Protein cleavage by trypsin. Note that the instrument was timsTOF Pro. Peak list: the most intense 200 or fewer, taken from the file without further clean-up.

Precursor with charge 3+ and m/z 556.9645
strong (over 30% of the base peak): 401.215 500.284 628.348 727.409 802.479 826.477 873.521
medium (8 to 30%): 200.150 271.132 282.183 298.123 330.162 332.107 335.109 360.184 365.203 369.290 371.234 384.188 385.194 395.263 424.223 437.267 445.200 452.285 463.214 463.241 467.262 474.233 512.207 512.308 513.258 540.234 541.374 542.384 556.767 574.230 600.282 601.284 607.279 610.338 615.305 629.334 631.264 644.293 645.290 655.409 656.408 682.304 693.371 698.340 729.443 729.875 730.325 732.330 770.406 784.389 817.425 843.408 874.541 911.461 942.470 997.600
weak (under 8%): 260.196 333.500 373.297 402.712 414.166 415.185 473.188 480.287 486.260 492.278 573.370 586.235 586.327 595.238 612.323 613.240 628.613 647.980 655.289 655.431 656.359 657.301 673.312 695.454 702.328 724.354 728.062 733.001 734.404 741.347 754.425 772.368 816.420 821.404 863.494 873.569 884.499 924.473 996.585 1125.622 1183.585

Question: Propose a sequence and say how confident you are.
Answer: VTDDLEGLVVQVPER
Estimated confidence: 99%
Also possible: none close

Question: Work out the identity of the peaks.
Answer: int(TDD) (332.107), y3-NH3 (384.188), y3 (401.215), int(DLEG) (415.185), int(DDLE) (473.188), y4 (500.284), y5-H2O (610.338), y5 (628.348), b6-H2O (655.289), b6 (673.312), a7 (702.328), y6 (727.409), b7 (730.325), y7 (826.477), b8 (843.408), b9-H2O (924.473), b9 (942.470), y9 (996.585), y10 (1125.622)

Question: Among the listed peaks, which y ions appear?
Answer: y3, y4, y5, y6, y7, y9 and y10.

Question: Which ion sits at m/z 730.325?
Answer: Ion: b7. m/z: 730.325. Corresponds to the first 7 residues (VTDDLEG), charge 1+.